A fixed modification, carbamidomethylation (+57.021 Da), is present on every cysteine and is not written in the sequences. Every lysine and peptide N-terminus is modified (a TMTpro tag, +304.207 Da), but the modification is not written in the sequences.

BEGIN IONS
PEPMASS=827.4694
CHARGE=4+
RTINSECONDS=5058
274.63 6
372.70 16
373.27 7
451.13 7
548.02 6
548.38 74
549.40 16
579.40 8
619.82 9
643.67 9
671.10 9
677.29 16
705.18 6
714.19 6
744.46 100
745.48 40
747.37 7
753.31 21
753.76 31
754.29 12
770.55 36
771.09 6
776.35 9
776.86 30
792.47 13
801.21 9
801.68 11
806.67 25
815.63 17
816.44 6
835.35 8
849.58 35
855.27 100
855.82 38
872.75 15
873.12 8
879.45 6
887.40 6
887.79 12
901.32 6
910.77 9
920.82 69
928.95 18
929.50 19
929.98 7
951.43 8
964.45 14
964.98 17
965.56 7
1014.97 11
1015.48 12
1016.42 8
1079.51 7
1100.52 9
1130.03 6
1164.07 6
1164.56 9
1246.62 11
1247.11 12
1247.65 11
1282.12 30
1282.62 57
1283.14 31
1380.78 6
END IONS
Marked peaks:
451.13 → y1 +K
548.38 → y2 +P
274.63 → y2²⁺
744.46 → y4 +PV
372.70 → y4²⁺
815.63 → y5 +A
879.45 → b10²⁺
929.50 → b11²⁺ +V
964.98 → b12²⁺ +A
1015.48 → b13²⁺ +T
1247.11 → b17²⁺
1282.62 → b18²⁺ +A
549.40 → y2 M+1
745.48 → y4 M+1
816.44 → y5 M+1
Shortlist:
1) LNKPVGDFDYVATQTSFAPVPK, very likely
PTMs: only the fixed ones; Calculated monoisotopic mass: 3305.8481 Da; Cleavages seen: 8 of 21; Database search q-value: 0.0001; Source protein: Solute-binding protein family 5 domain-containing protein (KY5_5282, A0A291QES0); Location: 188-209; Organism: Streptomyces formicae

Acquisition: In terms of species, the sample is from Streptomyces formicae. The sample: material: whole-cell biomass; medium: SFM agar; time: 5 days growth. Protease used: trypsin. Measured on Orbitrap Eclipse (CID). Fragment masses are of low resolution, good to about 0.5 m/z.